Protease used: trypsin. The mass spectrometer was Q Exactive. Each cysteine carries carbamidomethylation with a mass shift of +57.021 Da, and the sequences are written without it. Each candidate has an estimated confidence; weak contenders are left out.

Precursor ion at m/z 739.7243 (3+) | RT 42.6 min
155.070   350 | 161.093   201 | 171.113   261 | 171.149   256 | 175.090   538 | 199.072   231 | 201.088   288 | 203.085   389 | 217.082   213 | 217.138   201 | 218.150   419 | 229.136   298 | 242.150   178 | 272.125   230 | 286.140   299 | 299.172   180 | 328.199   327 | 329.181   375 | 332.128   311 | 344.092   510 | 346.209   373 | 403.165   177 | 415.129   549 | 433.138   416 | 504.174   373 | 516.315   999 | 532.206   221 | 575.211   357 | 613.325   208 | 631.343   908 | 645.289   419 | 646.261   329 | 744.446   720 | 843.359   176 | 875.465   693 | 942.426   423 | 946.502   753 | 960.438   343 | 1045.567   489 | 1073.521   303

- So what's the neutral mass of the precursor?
  Neutral mass = 3 × (m/z − 1.00728) = 2216.151 Da.

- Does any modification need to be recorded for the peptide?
  The answer is no.

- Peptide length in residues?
  A total of 21 residues.

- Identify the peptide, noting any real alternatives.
  MAEAELVSELVVAMLDGLQAK 0.99

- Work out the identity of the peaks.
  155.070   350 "unknown" | 161.093   201 "unknown" | 171.113   261 "VA internal" | 171.149   256 "unknown" | 175.090   538 "a2" | 199.072   231 "SE-H2O internal" | 201.088   288 "AE internal" | 203.085   389 "b2" | 217.082   213 "SE internal" | 217.138   201 "unknown" | 218.150   419 "y2" | 229.136   298 "unknown" | 242.150   178 "LQ internal" | 272.125   230 "AEA internal" | 286.140   299 "LDG internal" | 299.172   180 "GLQ internal" | 328.199   327 "y3-H2O" | 329.181   375 "y3-NH3" | 332.128   311 "b3" | 344.092   510 "unknown" | 346.209   373 "y3" | 403.165   177 "b4" | 415.129   549 "unknown" | 433.138   416 "unknown" | 504.174   373 "unknown" | 516.315   999 "y5" | 532.206   221 "b5" | 575.211   357 "unknown" | 613.325   208 "y6-H2O" | 631.343   908 "y6" | 645.289   419 "b6" | 646.261   329 "unknown" | 744.446   720 "unknown" | 843.359   176 "unknown" | 875.465   693 "y8" | 942.426   423 "b9-H2O" | 946.502   753 "y9" | 960.438   343 "b9" | 1045.567   489 "y10" | 1073.521   303 "b10"

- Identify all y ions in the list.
  y2, y3, y5, y6, y8, y9 and y10.

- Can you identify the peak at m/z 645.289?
  You are looking at b6 at m/z 645.289, which corresponds to the first 6 residues (MAEAEL), charge 1+.